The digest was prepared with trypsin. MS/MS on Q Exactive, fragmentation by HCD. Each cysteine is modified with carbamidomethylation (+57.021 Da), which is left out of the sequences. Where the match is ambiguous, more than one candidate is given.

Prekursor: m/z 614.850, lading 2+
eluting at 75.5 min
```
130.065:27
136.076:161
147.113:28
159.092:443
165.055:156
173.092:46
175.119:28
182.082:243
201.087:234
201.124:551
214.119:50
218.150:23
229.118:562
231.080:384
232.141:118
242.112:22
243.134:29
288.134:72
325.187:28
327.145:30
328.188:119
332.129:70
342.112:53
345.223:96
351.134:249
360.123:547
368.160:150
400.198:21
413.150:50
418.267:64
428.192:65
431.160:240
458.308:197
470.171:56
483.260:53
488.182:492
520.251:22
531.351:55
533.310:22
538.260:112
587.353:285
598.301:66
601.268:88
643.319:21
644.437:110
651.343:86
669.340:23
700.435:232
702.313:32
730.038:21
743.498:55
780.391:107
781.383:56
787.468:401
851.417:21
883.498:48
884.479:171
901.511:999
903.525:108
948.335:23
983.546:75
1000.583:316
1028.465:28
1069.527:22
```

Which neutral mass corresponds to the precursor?
Neutral mass = 2 × (m/z − 1.00728) = 1227.685 Da.

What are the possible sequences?
DLVNSLELLGR
Estimated confidence: 0.99

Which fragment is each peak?
175.119 y1; 232.141 y2; 345.223 y3; 458.308 y4; 587.353 y5; 700.435 y6; 787.468 y7; 901.511 y8; 1000.583 y9; 229.118 b2; 328.188 b3; 884.479 b8; 883.498 y8-H2O; 983.546 y9-NH3; 201.124 a2; 214.119 VN internal; 243.134 LE internal

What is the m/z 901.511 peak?
Ion y8 is the peak at m/z 901.511: the last 8 residues (NSLELLGR), charge 1+.